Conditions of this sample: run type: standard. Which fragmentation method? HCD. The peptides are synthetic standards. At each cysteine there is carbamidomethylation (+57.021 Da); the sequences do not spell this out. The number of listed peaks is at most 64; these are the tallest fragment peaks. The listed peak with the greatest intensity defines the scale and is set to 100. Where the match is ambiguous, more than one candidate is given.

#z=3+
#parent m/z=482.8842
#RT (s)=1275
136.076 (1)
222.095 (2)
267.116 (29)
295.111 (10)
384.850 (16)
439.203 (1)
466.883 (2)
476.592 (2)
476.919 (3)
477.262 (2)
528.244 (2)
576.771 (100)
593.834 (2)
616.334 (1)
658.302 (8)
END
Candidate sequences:
  MYPGEKAYECAK | probable
Modified residues: only the fixed ones | Formula: C63H95N15O20S2 | Calculated monoisotopic mass: 1445.6319 Da | Order not fixed by the main ion series: G4-K12
Explained peaks: 136.076 -> immonium Y, 267.116 -> a2, 295.111 -> b2, 384.850 -> y10^3, 439.203 -> y11^3, 528.244 -> y9^2, 576.771 -> y10^2, 658.302 -> y11^2